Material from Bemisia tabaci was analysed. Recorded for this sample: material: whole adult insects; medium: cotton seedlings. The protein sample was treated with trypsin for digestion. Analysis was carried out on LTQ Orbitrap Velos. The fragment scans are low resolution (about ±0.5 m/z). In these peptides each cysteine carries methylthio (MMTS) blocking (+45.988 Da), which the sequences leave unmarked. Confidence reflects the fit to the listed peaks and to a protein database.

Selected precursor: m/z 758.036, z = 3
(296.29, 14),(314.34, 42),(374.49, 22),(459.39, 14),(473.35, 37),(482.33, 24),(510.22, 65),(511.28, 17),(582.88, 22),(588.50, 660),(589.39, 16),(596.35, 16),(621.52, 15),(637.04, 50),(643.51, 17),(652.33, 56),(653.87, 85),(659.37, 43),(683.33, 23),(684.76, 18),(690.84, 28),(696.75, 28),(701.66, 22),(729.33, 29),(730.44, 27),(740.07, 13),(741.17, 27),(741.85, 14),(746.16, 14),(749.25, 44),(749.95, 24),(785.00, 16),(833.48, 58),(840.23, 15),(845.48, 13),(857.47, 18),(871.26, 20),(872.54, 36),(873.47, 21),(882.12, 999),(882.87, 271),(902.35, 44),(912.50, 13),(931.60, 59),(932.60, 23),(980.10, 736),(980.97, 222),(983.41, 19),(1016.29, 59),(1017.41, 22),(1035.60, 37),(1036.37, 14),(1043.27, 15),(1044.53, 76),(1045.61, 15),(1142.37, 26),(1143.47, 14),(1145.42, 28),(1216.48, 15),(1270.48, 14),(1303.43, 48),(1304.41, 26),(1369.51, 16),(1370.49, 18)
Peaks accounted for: y_7 683.33, y_17++ 833.48, y_18++ 882.12, y_18+++ 588.50, y_20++ 980.10, y_21++ 1044.53, b_5 510.22, y_21-H2O++ 1035.60, b_5 M+1 511.28
Possible identities:
1) SPEPVPPSSAAYFATSSHAVGGR - 99%
Modifications: none | Calculated monoisotopic mass: 2271.0920 Da | Bond coverage: 5 of 22 | Protein match: PDZ and LIM domain protein Zasp (BEMITA_LOCUS6329, A0A9P0CF36) | Species: Bemisia tabaci | Neutral mass: 2271.086 Da